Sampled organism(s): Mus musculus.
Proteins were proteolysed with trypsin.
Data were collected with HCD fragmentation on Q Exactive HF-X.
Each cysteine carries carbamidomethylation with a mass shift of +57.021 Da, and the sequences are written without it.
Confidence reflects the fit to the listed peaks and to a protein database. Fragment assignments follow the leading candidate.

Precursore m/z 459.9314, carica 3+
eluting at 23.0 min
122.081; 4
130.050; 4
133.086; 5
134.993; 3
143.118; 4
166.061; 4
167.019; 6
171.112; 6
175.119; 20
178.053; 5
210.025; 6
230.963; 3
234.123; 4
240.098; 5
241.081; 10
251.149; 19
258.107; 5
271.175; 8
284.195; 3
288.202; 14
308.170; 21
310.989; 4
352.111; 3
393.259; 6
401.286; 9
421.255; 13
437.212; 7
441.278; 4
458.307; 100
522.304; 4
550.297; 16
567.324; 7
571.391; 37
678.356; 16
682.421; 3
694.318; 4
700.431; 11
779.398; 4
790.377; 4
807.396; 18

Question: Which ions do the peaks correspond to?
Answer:
175.119  y1 +R
288.202  y2 +L
401.286  y3 +L
458.307  y4 +G
571.391  y5 +L
700.431  y6 +E
251.149  b2 +IH
308.170  b3 +G
421.255  b4 +L
550.297  b5 +E
678.356  b6 +Q
807.396  b7 +E
271.175  y2-NH3
441.278  y4-NH3
682.421  y6-H2O
790.377  b7-NH3
393.259  a4
522.304  a5
779.398  a7
143.118  int GL-CO
171.112  int GL
240.098  int EQ-H2O
258.107  int EQ
284.195  int LGL
437.212  int HGLE

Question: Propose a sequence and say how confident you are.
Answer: IHGLEQELGLLR (very strong, 99%)